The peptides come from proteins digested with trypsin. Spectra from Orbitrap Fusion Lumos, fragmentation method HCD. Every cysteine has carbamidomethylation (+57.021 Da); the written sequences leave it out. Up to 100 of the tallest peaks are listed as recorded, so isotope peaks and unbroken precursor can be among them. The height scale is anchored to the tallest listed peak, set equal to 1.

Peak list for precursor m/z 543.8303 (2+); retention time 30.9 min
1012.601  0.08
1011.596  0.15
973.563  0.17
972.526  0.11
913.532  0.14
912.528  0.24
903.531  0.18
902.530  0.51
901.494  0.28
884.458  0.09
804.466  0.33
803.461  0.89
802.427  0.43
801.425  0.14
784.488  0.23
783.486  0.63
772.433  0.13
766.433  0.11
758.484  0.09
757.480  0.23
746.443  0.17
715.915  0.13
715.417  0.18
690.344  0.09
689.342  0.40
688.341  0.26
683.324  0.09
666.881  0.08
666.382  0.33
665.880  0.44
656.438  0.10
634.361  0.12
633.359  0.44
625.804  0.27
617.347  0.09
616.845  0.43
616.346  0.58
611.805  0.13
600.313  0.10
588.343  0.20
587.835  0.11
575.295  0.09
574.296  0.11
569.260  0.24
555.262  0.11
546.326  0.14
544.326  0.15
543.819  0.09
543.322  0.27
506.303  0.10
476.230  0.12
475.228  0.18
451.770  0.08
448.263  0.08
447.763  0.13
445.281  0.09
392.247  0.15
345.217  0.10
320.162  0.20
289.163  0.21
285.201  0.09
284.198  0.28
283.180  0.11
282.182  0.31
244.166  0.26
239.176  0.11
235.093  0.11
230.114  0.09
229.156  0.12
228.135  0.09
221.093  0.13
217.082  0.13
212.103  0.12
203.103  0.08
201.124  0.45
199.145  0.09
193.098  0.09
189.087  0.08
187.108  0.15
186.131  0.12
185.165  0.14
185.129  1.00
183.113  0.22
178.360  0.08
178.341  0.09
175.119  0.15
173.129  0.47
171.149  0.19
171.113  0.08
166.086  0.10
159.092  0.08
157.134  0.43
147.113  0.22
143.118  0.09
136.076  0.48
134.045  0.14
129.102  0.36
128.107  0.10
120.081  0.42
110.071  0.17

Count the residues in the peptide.
It contains 11 residues.

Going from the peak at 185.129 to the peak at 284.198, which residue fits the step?
The observed gap, 99.069, agrees with the residue mass of valine (V), 99.068.

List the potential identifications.
LAVGLSTGQIK 99%

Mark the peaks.
185.129,b2
803.461,y8
902.530,y9
633.359,y6
157.134,a2
129.102,y1-H2O
804.466,y8 isotope
284.198,b3
147.113,y1
903.531,y9 isotope
973.563,y10
746.443,y7
546.326,y5
186.131,b2 isotope
634.361,y6 isotope
285.201,b3 isotope
228.135,AVG internal
445.281,y4
451.770,y9++

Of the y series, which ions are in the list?
y1, y4, y5, y6, y7, y8, y9 and y10.

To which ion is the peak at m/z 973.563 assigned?
m/z 973.563 corresponds to y10, i.e. the last 10 residues (AVGLSTGQIK), charge 1+.